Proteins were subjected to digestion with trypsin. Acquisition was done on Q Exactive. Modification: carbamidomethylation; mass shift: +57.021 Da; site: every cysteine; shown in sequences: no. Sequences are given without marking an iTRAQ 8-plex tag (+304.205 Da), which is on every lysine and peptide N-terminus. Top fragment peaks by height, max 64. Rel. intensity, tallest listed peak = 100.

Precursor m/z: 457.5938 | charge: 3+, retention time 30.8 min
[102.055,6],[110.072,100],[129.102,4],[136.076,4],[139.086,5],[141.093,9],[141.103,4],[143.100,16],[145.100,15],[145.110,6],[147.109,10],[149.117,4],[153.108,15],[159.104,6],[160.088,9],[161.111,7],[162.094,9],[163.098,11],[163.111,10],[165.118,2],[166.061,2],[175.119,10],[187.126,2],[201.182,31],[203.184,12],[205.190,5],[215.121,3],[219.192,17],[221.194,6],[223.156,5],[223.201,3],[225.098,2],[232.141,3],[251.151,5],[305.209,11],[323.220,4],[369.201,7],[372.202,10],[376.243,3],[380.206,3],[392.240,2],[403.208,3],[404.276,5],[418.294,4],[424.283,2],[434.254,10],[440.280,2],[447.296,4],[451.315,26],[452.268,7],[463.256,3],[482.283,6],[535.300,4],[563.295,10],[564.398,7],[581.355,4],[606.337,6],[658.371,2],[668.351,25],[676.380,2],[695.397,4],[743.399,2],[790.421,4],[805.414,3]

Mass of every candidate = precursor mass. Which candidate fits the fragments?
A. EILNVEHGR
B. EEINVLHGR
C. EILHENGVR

Answer: B

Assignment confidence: 99%
Identified fragments:
E immonium 102.055
H immonium 110.072
y_1 175.119
y_2 232.141
y_3 369.201
b_1 434.254
y_4 482.283
a_2 535.300
b_2 563.295
y_5 581.355
b_3-H2O 658.371
b_3 676.380
y_6 695.397
b_4 790.421